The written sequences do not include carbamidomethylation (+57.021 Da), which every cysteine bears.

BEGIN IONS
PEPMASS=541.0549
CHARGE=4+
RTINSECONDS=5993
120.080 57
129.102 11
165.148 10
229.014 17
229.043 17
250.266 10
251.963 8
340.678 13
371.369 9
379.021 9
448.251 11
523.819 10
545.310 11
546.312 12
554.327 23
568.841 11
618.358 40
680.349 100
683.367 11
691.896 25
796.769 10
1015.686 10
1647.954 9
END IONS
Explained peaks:
680.349 → y5
120.080 → immonium F
618.358 → b11 2+
691.896 → b12 2+
554.327 → b10 2+
340.678 → y5 2+
448.251 → b8 2+
Peptide: KGEPVLRDIVQFVPFRNF [probable, 90%]
Chemical formula: C102H157N27O25 | Source protein: Copine-4 (CPNE4, Q96A23) | Protein positions: 494-511 | Organism: Homo sapiens | Measured neutral mass: 2160.190 Da | Order taken from the database: K1-D8, I9-V10, P14-F18

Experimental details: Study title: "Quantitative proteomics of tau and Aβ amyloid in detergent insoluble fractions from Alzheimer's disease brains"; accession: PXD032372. Species sampled: Homo sapiens. Conditions of this sample: material: frontal cortex; clinical group: Alzheimer's disease. The digest was prepared with Lys-N. Run on Orbitrap Eclipse, fragmented with HCD.